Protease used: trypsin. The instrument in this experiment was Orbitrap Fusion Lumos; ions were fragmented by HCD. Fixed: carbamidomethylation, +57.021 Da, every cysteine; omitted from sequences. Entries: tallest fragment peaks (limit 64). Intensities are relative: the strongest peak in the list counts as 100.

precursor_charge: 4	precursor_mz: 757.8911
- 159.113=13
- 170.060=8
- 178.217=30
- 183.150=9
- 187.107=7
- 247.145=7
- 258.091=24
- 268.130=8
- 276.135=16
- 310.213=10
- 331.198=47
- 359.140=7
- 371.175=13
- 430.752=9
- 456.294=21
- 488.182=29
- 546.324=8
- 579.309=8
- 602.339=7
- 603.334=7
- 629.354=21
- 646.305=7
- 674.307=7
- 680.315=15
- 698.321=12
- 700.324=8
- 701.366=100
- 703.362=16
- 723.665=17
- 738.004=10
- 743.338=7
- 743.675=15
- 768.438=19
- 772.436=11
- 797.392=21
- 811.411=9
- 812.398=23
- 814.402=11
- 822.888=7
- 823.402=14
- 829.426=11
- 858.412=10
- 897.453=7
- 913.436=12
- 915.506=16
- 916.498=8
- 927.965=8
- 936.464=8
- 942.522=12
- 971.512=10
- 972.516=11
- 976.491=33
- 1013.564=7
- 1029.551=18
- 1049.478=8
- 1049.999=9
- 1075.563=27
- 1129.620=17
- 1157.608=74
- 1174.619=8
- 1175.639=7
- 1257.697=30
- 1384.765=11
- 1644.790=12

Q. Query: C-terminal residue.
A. Lysine, written K.

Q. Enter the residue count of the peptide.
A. Length: 27 residues.

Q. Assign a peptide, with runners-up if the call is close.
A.
1. SVLRPSQFGGQPCTEPLVVFQPCIPSK - 0.99

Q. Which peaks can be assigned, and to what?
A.
m/z 331.198: y3
m/z 701.366: y6
m/z 829.426: y7
m/z 976.491: y8
m/z 1075.563: y9
m/z 1174.619: y10
m/z 1384.765: y12
m/z 936.464: y16^2+
m/z 187.107: b2
m/z 456.294: b4
m/z 768.438: b7
m/z 915.506: b8
m/z 972.516: b9
m/z 1029.551: b10
m/z 1157.608: b11
m/z 579.309: b11^2+
m/z 1644.790: b15
m/z 822.888: b15^2+
m/z 927.965: b17^2+
m/z 811.411: y7-H2O
m/z 812.398: y7-NH3
m/z 159.113: a2
m/z 1129.620: a11
m/z 247.145: internal VF
m/z 258.091: internal PC
m/z 276.135: internal QF
m/z 310.213: internal PLV
m/z 359.140: internal PCT
m/z 371.175: internal PCI
m/z 488.182: internal PCTE
m/z 698.321: internal PCTEPL